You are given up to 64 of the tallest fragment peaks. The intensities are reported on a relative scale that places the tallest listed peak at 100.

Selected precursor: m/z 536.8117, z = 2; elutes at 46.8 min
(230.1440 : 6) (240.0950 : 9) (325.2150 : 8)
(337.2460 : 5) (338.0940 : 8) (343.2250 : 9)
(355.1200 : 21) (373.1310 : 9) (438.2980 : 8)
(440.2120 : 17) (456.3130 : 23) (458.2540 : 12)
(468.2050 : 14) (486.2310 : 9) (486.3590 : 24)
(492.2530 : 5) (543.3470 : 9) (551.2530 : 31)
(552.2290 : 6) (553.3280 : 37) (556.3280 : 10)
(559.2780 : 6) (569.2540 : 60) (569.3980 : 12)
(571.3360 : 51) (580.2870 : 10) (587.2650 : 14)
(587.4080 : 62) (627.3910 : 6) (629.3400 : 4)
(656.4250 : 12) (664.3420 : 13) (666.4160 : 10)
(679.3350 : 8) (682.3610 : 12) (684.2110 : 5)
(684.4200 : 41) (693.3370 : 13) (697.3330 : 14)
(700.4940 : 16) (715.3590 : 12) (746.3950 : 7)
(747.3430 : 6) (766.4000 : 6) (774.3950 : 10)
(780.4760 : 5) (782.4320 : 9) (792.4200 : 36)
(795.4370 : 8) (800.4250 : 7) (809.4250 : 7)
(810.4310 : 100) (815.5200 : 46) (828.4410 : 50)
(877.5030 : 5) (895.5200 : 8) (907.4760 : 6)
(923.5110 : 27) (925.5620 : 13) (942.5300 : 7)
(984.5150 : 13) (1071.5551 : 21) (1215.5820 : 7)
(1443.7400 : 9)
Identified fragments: 810.43 [b7-H2O], 587.41 [y5], 569.25 [b5-H2O], 828.44 [b7], 815.52 [y7], 923.51 [b8-H2O], 486.36 [y4], 456.31 [int. LTKL], 355.12 [b3-H2O], 700.49 [y6], 587.27 [b5], 468.21 [b4-H2O], 925.56 [y8-H2O], 569.40 [y5-H2O], 715.36 [b6], 458.25 [int. DLTK], 240.10 [b2-H2O], 373.13 [b3], 559.28 [a5]
Candidate: EQDLTKLLL (high, 99%)
Formula: C48H85N11O16; Calculated mass: 1071.6176 Da; Precursor mass error: -8.1 ppm; Share of listed intensity explained: 49%; Cleavages seen: 6 of 8; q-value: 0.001; Species: Homo sapiens

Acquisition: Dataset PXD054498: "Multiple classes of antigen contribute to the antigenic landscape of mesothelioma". The sample material stems from Homo sapiens. Experimental condition: material: pleural effusion cells; clinical group: epithelioid malignant pleural mesothelioma; extract: HLA class I peptides (W6/32 immunoprecipitation). Enzyme field: none; sample not digested. Acquisition was done on Bruker Daltonics timsTOF series.